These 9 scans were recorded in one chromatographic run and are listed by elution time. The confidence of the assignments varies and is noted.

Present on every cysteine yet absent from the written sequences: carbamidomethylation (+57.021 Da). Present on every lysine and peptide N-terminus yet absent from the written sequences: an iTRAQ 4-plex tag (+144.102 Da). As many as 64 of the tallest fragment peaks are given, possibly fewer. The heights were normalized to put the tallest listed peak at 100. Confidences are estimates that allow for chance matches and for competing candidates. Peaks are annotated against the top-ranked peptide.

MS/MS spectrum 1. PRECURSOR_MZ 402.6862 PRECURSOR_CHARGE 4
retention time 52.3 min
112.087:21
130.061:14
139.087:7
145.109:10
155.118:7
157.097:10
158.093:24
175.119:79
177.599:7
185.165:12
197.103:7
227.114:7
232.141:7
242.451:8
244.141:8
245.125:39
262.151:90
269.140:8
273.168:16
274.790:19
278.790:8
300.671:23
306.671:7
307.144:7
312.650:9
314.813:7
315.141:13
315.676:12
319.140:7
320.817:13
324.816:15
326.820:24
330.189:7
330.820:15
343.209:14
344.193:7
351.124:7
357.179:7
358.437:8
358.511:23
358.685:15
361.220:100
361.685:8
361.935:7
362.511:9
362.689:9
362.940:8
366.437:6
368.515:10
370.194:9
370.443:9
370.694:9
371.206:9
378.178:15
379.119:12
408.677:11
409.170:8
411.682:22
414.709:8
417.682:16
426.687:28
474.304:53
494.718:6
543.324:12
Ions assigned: no ion series assigned
Best hit: no confident match
Precursor neutral mass: 1606.716 Da

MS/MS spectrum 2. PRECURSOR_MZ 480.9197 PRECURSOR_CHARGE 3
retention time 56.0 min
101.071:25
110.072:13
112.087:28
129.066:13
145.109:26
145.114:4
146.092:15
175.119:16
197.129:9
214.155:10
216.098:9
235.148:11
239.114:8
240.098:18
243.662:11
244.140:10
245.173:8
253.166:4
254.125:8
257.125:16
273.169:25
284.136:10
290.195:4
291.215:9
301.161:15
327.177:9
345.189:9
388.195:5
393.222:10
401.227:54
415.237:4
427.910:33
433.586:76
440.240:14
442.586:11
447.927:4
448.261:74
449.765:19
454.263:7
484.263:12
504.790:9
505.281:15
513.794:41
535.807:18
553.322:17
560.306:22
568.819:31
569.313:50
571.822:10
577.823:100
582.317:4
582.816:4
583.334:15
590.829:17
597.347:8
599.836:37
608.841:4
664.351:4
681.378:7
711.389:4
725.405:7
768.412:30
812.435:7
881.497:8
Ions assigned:
m/z 101.071: imm(Q)
m/z 112.087: imm(R-NH3)
m/z 145.109: tag ion
m/z 175.119: y1
m/z 244.140: y2-H3PO4
m/z 245.173: a1
m/z 273.169: b1
m/z 345.189: y3-H3PO4
m/z 401.227: b2
m/z 415.237: y7-H3PO4++
m/z 448.261: prec-H3PO4+++
m/z 535.807: y9-H3PO4++
m/z 583.334: b4-H2O
m/z 711.389: b5-H2O
Best hit: QQISQLRTS(+79.97)R
Confidence: 0.65
Competing matches: QQIS(+79.97)QLRTSR (0.10); QQISQLRT(+79.97)SR (0.10)
The fragments leave the site open.
Protein match: Antiviral innate immune response effector IFIT1 (Ifit1, Q64282); Location: 288-297; Precursor neutral mass: 1439.737 Da

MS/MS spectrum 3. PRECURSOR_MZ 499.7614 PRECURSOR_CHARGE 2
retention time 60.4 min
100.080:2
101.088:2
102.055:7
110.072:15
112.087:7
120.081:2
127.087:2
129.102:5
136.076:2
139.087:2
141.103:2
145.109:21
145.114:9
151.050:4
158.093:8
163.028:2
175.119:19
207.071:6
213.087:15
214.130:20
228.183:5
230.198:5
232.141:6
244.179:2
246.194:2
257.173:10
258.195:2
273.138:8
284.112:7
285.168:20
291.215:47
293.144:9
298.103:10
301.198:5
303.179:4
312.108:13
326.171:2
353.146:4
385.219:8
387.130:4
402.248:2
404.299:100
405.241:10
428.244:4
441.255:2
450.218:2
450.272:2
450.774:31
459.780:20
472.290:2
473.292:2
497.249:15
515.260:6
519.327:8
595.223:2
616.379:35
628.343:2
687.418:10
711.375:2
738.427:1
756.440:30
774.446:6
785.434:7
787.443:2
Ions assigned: no ion series assigned
Best hit: unassigned
Precursor neutral mass: 997.508 Da

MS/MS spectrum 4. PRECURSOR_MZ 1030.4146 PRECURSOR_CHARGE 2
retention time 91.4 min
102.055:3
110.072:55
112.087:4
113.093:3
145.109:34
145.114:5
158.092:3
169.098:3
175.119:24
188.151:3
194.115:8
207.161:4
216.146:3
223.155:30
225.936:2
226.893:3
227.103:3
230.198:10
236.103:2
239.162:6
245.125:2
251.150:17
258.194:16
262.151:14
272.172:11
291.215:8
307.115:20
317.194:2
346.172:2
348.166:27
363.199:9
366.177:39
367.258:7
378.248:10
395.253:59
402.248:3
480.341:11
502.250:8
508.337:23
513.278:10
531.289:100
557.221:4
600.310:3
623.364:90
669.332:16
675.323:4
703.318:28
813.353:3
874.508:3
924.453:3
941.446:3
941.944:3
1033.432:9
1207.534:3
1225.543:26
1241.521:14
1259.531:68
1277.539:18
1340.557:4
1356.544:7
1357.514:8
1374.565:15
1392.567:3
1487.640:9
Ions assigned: no ion series assigned
Best hit: no reliable match
Precursor neutral mass: 2058.815 Da

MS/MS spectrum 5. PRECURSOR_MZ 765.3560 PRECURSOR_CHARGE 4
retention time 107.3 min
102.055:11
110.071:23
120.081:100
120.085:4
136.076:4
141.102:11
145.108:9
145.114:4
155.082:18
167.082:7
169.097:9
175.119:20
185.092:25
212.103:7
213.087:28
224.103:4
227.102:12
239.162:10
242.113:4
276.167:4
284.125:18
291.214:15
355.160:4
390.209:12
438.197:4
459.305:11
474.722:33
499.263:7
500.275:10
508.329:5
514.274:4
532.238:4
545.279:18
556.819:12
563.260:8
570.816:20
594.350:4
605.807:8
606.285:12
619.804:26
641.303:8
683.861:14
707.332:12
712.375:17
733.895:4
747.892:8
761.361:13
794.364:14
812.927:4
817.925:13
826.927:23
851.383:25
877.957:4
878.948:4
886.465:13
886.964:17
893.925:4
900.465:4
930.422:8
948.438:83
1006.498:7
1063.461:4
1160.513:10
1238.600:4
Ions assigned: no ion series assigned
Best hit: no peptide assigned
Precursor neutral mass: 3057.395 Da

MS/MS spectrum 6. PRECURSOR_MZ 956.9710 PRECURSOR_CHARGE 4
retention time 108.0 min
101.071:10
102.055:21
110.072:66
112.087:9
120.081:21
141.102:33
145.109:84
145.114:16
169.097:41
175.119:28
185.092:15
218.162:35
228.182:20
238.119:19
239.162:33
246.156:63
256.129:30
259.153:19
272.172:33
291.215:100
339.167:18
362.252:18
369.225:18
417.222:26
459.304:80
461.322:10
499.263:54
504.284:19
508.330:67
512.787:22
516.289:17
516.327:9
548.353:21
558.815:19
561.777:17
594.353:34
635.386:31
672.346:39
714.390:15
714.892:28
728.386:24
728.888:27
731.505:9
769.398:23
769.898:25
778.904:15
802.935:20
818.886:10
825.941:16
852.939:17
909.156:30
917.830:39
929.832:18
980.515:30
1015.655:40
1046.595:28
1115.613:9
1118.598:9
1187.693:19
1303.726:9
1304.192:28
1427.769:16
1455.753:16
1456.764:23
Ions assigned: no ion series assigned
Best hit: no confident match
Precursor neutral mass: 3823.855 Da

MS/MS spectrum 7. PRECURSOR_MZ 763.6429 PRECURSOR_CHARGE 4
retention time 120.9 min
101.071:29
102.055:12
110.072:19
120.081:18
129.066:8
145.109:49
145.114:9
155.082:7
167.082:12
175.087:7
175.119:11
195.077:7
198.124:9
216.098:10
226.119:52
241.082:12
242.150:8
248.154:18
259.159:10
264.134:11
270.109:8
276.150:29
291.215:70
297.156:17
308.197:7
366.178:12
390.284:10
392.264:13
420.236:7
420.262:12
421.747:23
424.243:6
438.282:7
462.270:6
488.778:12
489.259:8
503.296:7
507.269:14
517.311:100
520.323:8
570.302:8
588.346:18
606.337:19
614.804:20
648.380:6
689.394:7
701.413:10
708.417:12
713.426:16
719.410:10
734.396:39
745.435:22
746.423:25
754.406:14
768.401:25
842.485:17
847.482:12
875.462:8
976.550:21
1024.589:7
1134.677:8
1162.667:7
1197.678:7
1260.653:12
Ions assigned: no ion series assigned
Best hit: not identified
Precursor neutral mass: 3050.542 Da

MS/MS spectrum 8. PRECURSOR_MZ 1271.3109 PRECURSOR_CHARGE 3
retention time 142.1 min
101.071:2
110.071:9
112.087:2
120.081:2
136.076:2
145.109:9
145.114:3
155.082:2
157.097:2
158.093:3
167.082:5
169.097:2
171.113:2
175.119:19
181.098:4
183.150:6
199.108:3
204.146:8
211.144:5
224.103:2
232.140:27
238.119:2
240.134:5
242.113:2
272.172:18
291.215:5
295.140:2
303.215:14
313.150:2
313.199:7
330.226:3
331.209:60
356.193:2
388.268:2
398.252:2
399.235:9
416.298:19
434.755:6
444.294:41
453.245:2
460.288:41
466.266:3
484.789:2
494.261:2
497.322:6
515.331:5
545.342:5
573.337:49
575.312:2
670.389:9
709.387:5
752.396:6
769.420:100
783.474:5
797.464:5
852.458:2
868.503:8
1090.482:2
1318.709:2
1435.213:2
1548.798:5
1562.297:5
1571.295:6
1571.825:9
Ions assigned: no ion series assigned
Best hit: none found
Precursor neutral mass: 3810.911 Da

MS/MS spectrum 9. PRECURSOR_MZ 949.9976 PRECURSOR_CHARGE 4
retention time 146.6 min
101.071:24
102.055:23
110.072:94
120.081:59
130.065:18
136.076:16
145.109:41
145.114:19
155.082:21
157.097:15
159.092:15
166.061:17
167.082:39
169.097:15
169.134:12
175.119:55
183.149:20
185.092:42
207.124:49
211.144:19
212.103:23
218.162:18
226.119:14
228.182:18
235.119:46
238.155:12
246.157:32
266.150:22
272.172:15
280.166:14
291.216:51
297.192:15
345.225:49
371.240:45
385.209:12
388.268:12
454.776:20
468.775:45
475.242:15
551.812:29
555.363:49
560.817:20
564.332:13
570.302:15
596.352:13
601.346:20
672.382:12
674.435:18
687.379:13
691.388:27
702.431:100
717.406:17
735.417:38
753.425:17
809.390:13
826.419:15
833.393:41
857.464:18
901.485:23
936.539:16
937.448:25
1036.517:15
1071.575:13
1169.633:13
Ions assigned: no ion series assigned
Best hit: no reliable match
Precursor neutral mass: 3795.961 Da

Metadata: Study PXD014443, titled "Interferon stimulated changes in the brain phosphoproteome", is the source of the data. The analysed material came from Mus musculus. Proteolysis was carried out with trypsin. Analysis was carried out on Q Exactive.